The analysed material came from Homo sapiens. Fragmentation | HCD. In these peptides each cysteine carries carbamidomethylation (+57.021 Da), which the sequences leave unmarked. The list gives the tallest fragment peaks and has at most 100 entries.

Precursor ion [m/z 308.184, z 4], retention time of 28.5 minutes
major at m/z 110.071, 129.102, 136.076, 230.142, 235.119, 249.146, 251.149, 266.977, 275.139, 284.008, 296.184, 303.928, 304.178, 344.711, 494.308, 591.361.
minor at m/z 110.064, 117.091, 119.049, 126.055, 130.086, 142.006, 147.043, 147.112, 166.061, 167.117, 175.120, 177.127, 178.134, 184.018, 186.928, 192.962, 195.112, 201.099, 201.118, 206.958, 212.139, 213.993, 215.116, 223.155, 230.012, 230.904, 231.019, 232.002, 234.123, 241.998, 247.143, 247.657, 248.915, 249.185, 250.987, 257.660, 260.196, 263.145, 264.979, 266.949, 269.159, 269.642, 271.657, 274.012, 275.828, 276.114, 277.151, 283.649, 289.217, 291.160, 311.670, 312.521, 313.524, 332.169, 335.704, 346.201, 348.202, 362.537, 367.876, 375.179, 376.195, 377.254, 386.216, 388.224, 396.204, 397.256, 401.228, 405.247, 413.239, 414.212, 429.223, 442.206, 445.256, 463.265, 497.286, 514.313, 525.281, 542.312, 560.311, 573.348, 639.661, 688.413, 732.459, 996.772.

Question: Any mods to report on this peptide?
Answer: None to report.

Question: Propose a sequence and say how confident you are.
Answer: KYLHPPPHLK
ID confidence: 99%

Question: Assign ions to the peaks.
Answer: 110.07 Imm-H; 129.10 y1-H2O; 130.09 y1-NH3; 136.08 Imm-Y; 147.11 y1; 167.12 int PP-CO; 195.11 int PP; 223.16 int LH-CO; 230.14 y6+++; 235.12 int HP; 247.66 y4++; 251.15 int LH; 260.20 y2; 263.15 b4-NH3++; 271.66 b4++; 275.14 b2-NH3; 275.83 y7+++; 296.18 y5++; 303.93 prec-NH3++++; 311.67 b5-NH3++; 313.52 y8+++; 332.17 int HPP; 344.71 y6++; 348.20 int LHP; 367.88 y9+++; 377.25 a3; 388.22 b3-NH3; 397.26 y3; 405.25 b3; 413.24 y7++; 414.21 int YLH; 429.22 int HPPP; 445.26 int LHPP; 494.31 y4; 514.31 a4; 525.28 b4-NH3; 542.31 b4; 591.36 y5; 688.41 y6

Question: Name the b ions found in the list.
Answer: b3 and b4.